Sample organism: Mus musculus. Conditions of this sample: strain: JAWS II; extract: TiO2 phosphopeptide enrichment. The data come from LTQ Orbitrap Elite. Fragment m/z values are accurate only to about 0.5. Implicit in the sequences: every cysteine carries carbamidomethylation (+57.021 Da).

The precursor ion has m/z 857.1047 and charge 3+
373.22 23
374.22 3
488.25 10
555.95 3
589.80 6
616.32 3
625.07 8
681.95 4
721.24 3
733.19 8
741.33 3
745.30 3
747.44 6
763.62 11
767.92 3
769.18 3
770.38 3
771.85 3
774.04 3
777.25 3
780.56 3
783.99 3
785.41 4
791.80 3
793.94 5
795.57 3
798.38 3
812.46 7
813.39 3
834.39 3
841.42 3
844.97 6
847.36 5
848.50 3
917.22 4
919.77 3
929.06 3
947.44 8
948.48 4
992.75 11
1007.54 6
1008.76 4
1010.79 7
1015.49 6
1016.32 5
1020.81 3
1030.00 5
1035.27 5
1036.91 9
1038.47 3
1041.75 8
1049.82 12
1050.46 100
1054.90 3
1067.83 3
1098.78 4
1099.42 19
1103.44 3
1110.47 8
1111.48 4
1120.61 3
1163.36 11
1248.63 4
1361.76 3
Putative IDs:
* SIRLPET(ph)IDLGALYLSMKDPEK | moderate, 75%
* S(ph)IRLPETIDLGALYLSMKDPEK | very weak, 25%
Protein match: Pleckstrin (Plek, Q9JHK5)
Location: 117-138
Measured neutral mass: 2568.292 Da
Annotated peaks (best match): y(3) = 373.22, y(4) = 488.25, y(5) = 616.32, b(12)-98^2 = 625.07, y(6) = 747.44, y(7) = 834.39, y(8) = 947.44, y(8) isotope = 948.48, b(18)-98^2 = 992.75, b(9)-98 = 1007.54, b(18)^2 or y(18)-18^2 = 1041.75, y(18)^2 = 1050.46, b(19)^2 = 1099.42, y(9) = 1110.47, y(9) isotope = 1111.48, b(10)-98 = 1120.61, b(21)-98^2 = 1163.36, b(12)-98 = 1248.63, b(13)-98 = 1361.76